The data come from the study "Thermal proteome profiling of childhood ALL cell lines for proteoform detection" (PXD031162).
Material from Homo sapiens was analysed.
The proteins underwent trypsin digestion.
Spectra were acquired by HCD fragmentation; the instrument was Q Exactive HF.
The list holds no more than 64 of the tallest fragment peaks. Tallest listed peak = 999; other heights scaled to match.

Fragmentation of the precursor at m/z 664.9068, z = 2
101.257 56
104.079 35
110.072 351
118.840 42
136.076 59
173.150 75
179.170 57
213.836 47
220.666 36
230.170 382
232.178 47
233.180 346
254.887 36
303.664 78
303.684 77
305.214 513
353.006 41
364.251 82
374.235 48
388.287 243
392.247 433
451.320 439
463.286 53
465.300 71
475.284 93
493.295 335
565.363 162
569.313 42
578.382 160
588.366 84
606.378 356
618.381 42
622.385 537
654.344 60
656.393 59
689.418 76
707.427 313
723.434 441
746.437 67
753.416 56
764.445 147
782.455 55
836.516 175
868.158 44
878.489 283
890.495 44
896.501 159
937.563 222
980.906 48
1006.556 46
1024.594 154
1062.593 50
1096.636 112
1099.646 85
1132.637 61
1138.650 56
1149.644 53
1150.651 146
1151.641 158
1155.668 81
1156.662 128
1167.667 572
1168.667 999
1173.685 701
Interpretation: (+304.21)-STLTGNK(+304.21) (99%)
Calculated mass: 1327.7957 Da
Mass error: +2.5 ppm
Share of listed intensity explained: 45%
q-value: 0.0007
Species: Homo sapiens
Order not shown by the fragments: none
Explained peaks: y1 = 451.320, y2 = 565.363, y3 = 622.385, y4 = 723.434, y5 = 836.516, y6 = 937.563, b1 = 392.247, b2 = 493.295, b3 = 606.378, b4 = 707.427, b5 = 764.445, b6 = 878.489, b2-H2O = 475.284, b3-H2O = 588.366, b4-H2O = 689.418, b5-H2O = 746.437, a1 = 364.251, a2 = 465.300, a3 = 578.382, parent-NH3²⁺ = 656.393, tag ion = 305.214